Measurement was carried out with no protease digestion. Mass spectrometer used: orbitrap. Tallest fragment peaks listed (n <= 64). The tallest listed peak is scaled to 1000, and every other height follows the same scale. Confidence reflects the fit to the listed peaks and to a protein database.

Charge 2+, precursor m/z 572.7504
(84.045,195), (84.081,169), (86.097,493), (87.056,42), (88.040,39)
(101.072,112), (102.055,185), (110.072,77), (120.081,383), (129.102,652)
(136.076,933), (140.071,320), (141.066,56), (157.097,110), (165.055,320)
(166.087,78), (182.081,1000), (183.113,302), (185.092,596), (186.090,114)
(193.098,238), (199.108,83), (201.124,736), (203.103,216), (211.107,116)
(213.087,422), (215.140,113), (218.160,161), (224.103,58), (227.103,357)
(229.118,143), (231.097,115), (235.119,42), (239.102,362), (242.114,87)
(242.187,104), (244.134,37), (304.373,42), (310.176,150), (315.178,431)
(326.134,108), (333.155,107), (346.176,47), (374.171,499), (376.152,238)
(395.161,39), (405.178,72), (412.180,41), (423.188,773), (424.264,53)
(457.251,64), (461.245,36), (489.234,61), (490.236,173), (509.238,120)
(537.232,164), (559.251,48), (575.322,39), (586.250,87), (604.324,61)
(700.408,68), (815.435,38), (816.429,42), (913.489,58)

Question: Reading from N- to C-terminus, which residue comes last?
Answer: The residue is tyrosine (Y).

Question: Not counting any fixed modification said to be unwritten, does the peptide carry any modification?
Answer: None.

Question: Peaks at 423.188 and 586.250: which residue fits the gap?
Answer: Between the peaks lies a gap of 163.062, matching tyrosine (Y), for which the residue mass is 163.063.

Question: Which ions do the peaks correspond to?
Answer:
182.081	y1 +Y
239.102	y2 +G
326.134	y3 +S
423.188	y4 +P
586.250	y5 +Y
186.090	b2 +NA
412.180	b4 +PE
559.251	b5 +F
405.178	y4-H2O
395.161	b4-NH3
87.056	a1
224.103	int PSG-H2O
242.114	int PSG
374.171	int PEF
537.232	int PEFY
84.045	immonium E-H2O
102.055	immonium E
120.081	immonium F
136.076	immonium Y

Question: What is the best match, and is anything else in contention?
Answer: NAPEFYPSGY - 99%

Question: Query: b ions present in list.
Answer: b2, b4 and b5.

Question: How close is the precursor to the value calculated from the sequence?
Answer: The error is -0.9 ppm, given a calculated m/z of 572.7509.

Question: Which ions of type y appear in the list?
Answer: y1, y2, y3, y4 and y5.